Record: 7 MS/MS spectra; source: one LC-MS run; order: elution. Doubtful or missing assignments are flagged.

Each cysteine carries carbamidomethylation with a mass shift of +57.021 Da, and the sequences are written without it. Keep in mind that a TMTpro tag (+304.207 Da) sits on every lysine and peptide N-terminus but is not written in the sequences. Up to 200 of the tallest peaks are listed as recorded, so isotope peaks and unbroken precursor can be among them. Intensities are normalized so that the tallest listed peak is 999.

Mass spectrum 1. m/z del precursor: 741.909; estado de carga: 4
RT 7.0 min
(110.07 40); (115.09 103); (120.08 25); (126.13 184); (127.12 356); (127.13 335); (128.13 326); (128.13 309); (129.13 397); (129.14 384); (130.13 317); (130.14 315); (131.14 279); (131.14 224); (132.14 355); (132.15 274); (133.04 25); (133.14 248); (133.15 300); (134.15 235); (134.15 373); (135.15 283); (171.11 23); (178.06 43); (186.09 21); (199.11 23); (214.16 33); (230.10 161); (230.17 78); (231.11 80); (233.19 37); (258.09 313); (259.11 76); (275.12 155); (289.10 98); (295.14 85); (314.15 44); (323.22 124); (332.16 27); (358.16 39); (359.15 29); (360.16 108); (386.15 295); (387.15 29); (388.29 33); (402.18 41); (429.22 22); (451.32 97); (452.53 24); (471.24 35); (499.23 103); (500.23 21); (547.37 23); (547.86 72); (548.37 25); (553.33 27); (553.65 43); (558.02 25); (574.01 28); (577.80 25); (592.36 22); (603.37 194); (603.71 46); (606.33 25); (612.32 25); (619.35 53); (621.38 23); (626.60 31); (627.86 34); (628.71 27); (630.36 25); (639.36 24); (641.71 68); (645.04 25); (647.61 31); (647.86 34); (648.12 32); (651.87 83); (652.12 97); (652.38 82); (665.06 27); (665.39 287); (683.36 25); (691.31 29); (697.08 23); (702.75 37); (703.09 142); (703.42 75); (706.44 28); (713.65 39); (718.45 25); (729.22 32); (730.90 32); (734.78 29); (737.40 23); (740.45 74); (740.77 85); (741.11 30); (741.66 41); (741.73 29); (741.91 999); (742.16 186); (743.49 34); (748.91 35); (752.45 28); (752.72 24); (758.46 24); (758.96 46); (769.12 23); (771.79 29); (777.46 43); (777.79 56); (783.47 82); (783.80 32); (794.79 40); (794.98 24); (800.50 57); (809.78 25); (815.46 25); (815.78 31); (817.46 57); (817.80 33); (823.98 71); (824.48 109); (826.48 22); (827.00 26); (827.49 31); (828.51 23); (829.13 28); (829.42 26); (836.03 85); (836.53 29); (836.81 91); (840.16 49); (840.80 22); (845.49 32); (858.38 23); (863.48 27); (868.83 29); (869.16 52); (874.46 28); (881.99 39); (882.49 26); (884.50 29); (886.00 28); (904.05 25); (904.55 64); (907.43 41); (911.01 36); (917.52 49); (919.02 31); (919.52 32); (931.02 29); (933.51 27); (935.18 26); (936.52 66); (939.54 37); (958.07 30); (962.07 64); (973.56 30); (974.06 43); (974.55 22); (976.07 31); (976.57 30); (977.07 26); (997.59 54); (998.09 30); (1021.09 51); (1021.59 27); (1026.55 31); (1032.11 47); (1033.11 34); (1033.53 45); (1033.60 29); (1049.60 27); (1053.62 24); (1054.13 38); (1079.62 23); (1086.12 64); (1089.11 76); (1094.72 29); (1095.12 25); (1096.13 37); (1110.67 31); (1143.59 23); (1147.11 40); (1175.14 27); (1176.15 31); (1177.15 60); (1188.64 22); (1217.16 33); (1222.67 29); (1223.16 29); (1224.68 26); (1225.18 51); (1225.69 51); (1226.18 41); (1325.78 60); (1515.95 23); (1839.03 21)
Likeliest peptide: no peptide assigned
Neutral mass: 2963.607 Da

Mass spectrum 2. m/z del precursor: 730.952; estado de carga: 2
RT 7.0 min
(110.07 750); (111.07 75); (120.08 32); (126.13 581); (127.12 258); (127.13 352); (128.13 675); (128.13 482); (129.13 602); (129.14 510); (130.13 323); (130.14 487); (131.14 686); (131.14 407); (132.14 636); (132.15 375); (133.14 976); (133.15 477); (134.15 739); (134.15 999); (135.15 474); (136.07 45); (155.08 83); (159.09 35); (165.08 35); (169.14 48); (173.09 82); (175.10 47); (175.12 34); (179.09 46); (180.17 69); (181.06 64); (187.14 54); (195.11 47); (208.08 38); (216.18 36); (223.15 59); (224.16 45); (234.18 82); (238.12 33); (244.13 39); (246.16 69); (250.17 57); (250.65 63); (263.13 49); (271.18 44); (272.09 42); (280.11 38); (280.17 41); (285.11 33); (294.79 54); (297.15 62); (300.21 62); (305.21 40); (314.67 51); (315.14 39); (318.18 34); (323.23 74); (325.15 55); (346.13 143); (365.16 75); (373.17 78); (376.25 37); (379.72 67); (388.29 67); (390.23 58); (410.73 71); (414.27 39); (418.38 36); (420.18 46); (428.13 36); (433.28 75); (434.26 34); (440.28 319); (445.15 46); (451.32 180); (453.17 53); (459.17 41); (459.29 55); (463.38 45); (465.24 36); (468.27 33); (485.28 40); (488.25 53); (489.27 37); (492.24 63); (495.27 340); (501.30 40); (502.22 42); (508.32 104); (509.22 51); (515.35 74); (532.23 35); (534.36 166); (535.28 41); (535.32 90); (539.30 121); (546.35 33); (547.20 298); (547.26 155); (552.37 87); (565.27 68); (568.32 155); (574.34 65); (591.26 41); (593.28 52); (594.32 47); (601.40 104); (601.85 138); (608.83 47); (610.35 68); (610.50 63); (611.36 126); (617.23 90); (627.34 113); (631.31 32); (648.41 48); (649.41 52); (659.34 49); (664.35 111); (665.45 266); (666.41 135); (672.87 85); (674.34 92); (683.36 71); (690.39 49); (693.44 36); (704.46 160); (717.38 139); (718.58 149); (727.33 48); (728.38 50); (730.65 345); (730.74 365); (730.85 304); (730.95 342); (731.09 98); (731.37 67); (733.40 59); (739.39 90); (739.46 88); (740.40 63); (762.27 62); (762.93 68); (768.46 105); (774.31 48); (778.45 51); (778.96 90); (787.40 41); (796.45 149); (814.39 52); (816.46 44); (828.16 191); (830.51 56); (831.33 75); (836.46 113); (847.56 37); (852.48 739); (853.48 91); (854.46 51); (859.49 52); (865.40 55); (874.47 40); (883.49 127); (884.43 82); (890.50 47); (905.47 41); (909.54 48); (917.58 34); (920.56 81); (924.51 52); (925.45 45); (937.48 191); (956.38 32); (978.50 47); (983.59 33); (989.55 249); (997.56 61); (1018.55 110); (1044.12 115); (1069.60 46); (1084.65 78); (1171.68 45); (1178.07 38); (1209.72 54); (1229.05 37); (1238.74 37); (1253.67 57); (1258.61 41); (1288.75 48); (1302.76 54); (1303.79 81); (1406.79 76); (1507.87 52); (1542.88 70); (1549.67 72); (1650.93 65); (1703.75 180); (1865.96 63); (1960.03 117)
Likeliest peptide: YQSLLTK, 50%
Neutral mass: 1459.889 Da
Ions assigned: 126.13 -> reporter, 127.12 -> reporter, 127.13 -> reporter, 128.13 -> reporter, 128.13 -> reporter, 129.13 -> reporter, 129.14 -> reporter, 130.13 -> reporter, 130.14 -> reporter, 131.14 -> reporter, 131.14 -> reporter, 132.14 -> reporter, 132.15 -> reporter, 133.14 -> reporter, 133.15 -> reporter, 134.15 -> reporter, 134.15 -> reporter, 135.15 -> reporter, 136.07 -> Imm-Y, 305.21 -> whole tag, 433.28 -> y_5++, 440.28 -> a_1, 451.32 -> y_1, 468.27 -> b_1, 534.36 -> y_2-H2O, 552.37 -> y_2, 665.45 -> y_3, 683.36 -> b_3, 730.95 -> precursor++, 778.45 -> b_4-H2O, 796.45 -> b_4, 847.56 -> y_5-H2O, 909.54 -> b_5

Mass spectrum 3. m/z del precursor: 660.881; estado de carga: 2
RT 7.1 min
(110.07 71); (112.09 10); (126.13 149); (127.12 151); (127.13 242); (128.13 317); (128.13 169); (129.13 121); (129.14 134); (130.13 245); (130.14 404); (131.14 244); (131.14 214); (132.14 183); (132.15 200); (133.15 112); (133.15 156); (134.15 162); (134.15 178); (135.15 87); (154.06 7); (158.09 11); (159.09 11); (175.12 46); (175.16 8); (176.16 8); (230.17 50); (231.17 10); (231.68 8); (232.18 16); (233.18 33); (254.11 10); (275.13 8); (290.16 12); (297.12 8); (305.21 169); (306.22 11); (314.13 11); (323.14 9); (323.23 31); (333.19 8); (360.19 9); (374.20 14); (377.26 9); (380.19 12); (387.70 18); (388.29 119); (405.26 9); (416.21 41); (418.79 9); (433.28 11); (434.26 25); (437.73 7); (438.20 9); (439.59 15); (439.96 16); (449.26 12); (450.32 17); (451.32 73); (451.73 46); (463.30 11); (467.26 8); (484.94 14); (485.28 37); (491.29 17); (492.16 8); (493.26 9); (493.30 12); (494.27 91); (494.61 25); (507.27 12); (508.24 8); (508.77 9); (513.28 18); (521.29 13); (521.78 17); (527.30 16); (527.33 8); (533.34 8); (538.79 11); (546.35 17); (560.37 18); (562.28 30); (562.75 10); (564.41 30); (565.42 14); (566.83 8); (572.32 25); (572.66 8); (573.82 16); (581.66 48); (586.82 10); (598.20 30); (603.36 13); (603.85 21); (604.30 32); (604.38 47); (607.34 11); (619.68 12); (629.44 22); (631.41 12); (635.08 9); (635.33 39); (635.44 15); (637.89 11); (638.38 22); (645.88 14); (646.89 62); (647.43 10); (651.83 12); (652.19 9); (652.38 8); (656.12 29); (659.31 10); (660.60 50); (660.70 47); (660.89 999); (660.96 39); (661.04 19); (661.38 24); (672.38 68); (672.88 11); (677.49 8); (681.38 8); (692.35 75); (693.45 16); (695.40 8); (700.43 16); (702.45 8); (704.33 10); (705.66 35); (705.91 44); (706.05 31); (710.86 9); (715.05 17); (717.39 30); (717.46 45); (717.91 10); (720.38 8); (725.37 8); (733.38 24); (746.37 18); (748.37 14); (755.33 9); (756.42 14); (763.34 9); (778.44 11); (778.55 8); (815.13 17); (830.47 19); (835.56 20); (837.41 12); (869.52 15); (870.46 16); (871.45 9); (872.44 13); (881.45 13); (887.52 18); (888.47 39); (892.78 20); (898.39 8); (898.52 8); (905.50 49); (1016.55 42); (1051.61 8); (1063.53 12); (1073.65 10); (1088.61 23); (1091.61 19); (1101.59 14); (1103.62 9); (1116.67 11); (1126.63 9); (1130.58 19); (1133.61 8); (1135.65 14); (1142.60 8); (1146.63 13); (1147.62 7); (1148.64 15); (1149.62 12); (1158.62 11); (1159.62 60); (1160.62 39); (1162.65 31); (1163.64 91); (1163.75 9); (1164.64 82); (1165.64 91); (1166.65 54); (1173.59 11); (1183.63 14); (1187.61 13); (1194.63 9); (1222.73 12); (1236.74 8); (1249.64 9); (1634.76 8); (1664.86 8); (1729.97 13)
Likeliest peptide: WILPSSSAR, 35%
Neutral mass: 1319.747 Da
Ions assigned: 112.09 -> Imm-R-NH3, 126.13 -> reporter, 127.12 -> reporter, 127.13 -> reporter, 128.13 -> reporter, 128.13 -> reporter, 129.13 -> reporter, 129.14 -> reporter, 130.13 -> reporter, 130.14 -> reporter, 131.14 -> reporter, 131.14 -> reporter, 132.14 -> reporter, 132.15 -> reporter, 133.15 -> reporter, 133.15 -> reporter, 134.15 -> reporter, 134.15 -> reporter, 135.15 -> reporter, 158.09 -> y_1-NH3, 159.09 -> Imm-W, 175.12 -> y_1, 305.21 -> whole tag, 306.22 -> whole tag isotope, 333.19 -> y_3, 463.30 -> a_1, 491.29 -> b_1, 604.30 -> y_6, 604.38 -> b_2, 652.38 -> precursor-NH3++, 717.39 -> y_7, 717.46 -> b_3, 830.47 -> y_8

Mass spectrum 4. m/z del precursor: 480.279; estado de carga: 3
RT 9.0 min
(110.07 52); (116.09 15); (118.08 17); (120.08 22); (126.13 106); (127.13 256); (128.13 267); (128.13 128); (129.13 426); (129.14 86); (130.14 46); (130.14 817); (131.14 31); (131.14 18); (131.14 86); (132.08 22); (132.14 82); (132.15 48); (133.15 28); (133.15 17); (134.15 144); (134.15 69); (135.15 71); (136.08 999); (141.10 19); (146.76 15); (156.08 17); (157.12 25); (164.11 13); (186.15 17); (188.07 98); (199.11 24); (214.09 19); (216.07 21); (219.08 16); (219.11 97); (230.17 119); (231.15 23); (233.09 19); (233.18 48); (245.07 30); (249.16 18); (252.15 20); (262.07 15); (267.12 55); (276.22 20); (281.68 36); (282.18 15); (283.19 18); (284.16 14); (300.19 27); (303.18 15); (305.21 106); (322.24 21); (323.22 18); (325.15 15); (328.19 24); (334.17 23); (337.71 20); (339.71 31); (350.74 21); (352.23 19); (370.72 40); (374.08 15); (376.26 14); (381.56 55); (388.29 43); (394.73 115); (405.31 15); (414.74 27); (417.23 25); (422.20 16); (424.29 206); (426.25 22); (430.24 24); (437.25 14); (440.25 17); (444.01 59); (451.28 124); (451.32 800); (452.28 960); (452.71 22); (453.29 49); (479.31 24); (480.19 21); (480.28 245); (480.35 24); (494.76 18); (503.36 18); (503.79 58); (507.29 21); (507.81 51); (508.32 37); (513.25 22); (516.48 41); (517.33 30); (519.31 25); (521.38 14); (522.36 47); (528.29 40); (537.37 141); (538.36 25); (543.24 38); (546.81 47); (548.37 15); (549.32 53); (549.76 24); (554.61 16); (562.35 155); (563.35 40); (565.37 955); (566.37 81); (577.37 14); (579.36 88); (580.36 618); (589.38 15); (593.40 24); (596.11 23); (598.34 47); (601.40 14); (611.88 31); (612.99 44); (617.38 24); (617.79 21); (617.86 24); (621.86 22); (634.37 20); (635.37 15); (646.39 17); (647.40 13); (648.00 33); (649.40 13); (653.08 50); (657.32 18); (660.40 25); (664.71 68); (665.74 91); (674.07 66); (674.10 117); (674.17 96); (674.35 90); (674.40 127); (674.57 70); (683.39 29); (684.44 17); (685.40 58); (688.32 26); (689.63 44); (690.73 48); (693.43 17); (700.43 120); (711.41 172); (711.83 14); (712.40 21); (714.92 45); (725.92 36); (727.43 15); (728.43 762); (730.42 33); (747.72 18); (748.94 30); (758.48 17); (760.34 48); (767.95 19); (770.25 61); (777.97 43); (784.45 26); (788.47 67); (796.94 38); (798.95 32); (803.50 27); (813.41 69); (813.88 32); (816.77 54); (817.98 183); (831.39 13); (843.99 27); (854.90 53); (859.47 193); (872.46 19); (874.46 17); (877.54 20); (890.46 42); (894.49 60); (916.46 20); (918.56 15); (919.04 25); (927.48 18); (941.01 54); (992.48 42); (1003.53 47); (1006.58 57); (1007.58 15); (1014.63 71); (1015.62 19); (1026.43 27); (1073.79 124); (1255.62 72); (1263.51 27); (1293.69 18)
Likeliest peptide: no confident match
Neutral mass: 1437.815 Da

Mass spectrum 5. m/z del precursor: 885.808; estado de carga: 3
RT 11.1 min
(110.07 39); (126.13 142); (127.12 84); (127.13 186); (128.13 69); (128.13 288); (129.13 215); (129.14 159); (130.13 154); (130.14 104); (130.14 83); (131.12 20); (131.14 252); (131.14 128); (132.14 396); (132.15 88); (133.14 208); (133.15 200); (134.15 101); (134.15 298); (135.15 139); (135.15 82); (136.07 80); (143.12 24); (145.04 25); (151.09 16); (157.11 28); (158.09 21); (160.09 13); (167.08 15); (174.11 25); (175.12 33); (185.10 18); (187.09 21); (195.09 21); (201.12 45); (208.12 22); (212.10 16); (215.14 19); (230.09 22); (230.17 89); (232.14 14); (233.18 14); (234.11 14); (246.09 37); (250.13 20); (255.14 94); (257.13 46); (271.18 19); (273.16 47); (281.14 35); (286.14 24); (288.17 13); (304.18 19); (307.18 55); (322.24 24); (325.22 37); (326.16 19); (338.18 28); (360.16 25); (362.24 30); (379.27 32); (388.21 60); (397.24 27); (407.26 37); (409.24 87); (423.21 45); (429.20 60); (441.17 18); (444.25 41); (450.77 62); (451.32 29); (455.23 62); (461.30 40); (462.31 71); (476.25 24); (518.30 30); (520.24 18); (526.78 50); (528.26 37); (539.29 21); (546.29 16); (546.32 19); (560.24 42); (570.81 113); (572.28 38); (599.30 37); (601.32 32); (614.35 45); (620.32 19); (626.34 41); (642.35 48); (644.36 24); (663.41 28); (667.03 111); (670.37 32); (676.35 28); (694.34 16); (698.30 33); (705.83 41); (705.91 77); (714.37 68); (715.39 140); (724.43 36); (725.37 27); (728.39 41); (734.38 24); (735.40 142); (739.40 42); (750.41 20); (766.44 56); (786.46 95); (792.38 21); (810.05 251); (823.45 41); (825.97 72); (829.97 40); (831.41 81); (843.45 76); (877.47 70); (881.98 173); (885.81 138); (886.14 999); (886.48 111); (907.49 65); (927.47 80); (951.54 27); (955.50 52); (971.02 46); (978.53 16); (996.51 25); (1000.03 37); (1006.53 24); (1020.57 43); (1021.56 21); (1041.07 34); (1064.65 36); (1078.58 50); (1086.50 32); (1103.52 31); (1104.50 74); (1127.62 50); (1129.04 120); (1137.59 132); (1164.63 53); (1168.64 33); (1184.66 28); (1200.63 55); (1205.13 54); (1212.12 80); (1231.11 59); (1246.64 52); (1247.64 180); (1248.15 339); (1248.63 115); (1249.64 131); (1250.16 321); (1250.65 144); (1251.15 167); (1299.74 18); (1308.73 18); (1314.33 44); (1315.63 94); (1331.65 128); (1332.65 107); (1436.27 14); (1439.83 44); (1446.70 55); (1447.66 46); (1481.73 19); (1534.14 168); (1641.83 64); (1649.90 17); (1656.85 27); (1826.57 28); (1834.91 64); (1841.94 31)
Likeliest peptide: GVWRPPLVDNPNYQGIWSPR, 85%
Modified residues: only the fixed ones | Chemical formula: C117[13C]7H184N32[15N]2O31 | Matched intensity: 37% | Source protein: Calmegin (CLGN, O14967) | Species: Homo sapiens | Neutral mass: 2654.402 Da
Ions assigned: 126.13 -> reporter, 127.12 -> reporter, 127.13 -> reporter, 128.13 -> reporter, 128.13 -> reporter, 129.13 -> reporter, 129.14 -> reporter, 130.13 -> reporter, 130.14 -> reporter, 130.14 -> reporter, 131.14 -> reporter, 131.14 -> reporter, 132.14 -> reporter, 132.15 -> reporter, 133.14 -> reporter, 133.15 -> reporter, 134.15 -> reporter, 134.15 -> reporter, 135.15 -> reporter, 135.15 -> reporter, 136.07 -> Imm-Y, 157.11 -> y_1-H2O, 158.09 -> y_1-NH3, 175.12 -> y_1, 255.14 -> y_2-NH3, 362.24 -> b_1, 450.77 -> b_5++, 461.30 -> b_2, 528.26 -> y_4-NH3, 715.39 -> y_6, 786.46 -> b_4-NH3, 843.45 -> y_7, 885.81 -> precursor+++, 971.02 -> b_14++, 996.51 -> y_17-NH3++, 1103.52 -> y_9-NH3, 1331.65 -> y_11, 1332.65 -> y_11 isotope, 1446.70 -> y_12, 1649.90 -> b_12, 1834.91 -> y_16-H2O

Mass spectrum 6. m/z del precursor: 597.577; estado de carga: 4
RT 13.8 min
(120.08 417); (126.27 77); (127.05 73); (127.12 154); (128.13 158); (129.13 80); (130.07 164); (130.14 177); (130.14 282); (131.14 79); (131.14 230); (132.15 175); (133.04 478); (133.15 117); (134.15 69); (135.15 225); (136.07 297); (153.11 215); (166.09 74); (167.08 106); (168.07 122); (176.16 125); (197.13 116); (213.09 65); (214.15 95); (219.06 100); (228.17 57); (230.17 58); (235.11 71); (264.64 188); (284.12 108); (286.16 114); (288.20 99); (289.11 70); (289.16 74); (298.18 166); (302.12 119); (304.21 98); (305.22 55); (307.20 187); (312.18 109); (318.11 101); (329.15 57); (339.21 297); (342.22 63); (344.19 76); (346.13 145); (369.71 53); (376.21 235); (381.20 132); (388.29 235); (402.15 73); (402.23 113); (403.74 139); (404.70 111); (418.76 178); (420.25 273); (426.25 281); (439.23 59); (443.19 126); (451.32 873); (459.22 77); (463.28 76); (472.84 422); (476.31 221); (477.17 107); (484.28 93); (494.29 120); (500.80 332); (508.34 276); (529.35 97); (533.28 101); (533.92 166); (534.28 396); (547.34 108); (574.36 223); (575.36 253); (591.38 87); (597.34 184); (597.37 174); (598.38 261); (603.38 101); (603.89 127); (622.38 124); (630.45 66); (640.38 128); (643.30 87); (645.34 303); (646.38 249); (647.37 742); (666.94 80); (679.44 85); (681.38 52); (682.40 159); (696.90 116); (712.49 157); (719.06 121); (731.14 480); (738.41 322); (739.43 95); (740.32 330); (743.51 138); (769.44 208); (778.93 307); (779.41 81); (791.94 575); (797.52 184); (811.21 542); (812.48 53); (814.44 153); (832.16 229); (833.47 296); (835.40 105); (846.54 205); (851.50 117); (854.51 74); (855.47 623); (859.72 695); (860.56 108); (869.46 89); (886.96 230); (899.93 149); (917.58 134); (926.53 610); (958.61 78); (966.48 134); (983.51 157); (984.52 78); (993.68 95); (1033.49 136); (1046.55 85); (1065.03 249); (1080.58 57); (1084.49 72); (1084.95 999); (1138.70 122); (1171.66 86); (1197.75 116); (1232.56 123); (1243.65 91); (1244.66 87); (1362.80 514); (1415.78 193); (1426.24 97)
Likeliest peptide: unknown
Neutral mass: 2386.279 Da

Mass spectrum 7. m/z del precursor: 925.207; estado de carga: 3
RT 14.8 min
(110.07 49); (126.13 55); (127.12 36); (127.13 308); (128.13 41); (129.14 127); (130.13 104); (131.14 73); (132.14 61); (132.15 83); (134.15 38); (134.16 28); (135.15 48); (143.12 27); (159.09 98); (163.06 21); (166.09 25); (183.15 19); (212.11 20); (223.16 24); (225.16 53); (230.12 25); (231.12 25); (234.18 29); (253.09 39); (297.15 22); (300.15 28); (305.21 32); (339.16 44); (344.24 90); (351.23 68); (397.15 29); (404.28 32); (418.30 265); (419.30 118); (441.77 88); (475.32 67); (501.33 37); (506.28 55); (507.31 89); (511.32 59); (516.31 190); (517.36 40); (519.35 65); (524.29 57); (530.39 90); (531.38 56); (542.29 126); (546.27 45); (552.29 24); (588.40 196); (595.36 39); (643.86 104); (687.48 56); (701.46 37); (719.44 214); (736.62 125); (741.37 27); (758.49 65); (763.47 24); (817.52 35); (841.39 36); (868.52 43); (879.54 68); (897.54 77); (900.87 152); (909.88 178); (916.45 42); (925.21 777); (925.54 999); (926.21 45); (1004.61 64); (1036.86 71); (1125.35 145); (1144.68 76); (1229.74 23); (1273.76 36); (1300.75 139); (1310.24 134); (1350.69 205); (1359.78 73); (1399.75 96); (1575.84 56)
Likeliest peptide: LVAVETNLASLENFPIGHLK, 80%
Neutral mass: 2772.599 Da
Ions assigned: 110.07 -> Imm-H, 126.13 -> reporter, 127.12 -> reporter, 127.13 -> reporter, 128.13 -> reporter, 129.14 -> reporter, 130.13 -> reporter, 131.14 -> reporter, 132.14 -> reporter, 132.15 -> reporter, 134.15 -> reporter, 134.16 -> reporter, 135.15 -> reporter, 305.21 -> whole tag, 351.23 -> y_3++, 418.30 -> b_1, 419.30 -> b_1 isotope, 517.36 -> b_2, 588.40 -> b_3, 687.48 -> b_4, 701.46 -> y_3, 758.49 -> y_4, 925.21 -> precursor+++, 925.54 -> precursor+++ isotope, 1144.68 -> b_8, 1229.74 -> y_8

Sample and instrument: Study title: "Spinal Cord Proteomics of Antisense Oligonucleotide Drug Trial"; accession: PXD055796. The specimen is from Homo sapiens. Experimental condition: run type: fraction series; material: spinal cord tissue; extract: high-pH reversed-phase peptide fraction; fraction: 24. Proteolysis was carried out with trypsin. For these measurements the instrument was Orbitrap Astral and fragmentation was done by HCD.